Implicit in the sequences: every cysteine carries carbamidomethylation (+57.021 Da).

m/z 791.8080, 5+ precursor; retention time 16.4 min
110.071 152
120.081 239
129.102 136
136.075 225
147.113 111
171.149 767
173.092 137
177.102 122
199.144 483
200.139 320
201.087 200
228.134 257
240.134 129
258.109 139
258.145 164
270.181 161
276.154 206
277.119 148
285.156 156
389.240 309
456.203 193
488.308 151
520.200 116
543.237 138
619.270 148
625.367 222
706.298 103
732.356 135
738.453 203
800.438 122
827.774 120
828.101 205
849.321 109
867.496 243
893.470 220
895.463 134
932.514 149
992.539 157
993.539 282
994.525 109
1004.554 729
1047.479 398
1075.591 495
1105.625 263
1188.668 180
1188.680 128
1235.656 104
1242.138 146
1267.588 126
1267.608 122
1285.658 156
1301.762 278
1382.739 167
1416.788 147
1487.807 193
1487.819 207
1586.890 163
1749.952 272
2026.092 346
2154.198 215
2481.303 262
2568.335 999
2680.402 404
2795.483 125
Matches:
1. VVAEGFDSANGINISPDDKYIYVADILAHEIHVLEK (confidence 99%)
PTMs: none
Elemental formula: C179H276N44O57
Calculated mass: 3954.0051 Da
Explained intensity: 72%
Observed mass: 3954.004 Da
Order taken from the database: E4-G11, N13-I14, P16-D18, Y20-I21
Marked peaks: immonium H at 110.07; immonium F at 120.08; y1-H2O at 129.10; immonium Y at 136.08; y1 at 147.11; a2 at 171.15; internal AE-CO at 173.09; b2 at 199.14; internal IN-CO at 200.14; internal AE at 201.09; internal IN at 228.13; internal AEG at 258.11; y2-H2O at 258.15; b3 at 270.18; y2 at 276.15; internal NGI at 285.16; y3 at 389.24; y4 at 488.31; internal PDDKY at 619.27; y5 at 625.37; internal PDDKYI at 732.36; y6 at 738.45; y21 3+ at 827.77; y21 3+ M+1 at 828.10; y7 at 867.50; y8 at 1004.55; b11 at 1047.48; y9 at 1075.59; y10 at 1188.67; y11 at 1301.76; y12 at 1416.79; y13 at 1487.82; y14 at 1586.89; y15 at 1749.95; y17 at 2026.09; y18 at 2154.20; y21 at 2481.30; y22 at 2568.34; y24 at 2795.48

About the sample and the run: The peptides come from proteins digested with trypsin. Mass spectrometer: Orbitrap Fusion Lumos.